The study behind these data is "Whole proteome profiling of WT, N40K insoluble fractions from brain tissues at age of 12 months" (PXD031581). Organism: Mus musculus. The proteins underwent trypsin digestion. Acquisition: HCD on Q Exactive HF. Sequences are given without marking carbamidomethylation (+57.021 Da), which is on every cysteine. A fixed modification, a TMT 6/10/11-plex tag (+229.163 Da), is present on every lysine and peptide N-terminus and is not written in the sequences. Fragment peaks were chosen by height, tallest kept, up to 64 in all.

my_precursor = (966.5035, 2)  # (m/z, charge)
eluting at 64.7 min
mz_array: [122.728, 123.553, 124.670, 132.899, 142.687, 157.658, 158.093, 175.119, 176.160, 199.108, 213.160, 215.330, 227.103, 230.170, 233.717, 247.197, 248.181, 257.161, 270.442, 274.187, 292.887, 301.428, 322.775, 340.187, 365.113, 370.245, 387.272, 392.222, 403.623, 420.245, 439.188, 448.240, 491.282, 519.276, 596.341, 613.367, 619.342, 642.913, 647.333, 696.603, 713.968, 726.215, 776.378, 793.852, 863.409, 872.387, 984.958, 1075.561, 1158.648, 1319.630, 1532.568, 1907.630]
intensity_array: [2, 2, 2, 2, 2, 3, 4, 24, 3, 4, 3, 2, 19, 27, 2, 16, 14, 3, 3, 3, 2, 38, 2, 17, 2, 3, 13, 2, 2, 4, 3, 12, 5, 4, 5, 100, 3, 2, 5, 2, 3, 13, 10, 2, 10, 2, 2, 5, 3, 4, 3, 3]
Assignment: W[Dioxidation]AQESVIEDPELVR
Conf.: 90%
Other possibilities: nothing close
Chemical formula: C82[13C]4H135N20[15N]O29 | Monoisotopic mass: 1930.9839 Da | Intensity explained: 67% | Bonds covered: 10 of 13 | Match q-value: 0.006 | Taxon: Mus musculus | Order taken from the database: V6-I7, E8-D9, P10-E11
Interpreted peaks:
y1-NH3 158.093
y1 175.119
int(PE-CO) 199.108
int(VI) 213.160
int(PE) 227.103
whole tag 230.170
y2-NH3 257.161
y2 274.187
int(PEL) 340.187
y3-NH3 370.245
y3 387.272
a1 420.245
b1 448.240
a2 491.282
b2 519.276
y5-NH3 596.341
y5 613.367
a3 619.342
b3 647.333
b4 776.378
b5 863.409
b7 1075.561
b9 1319.630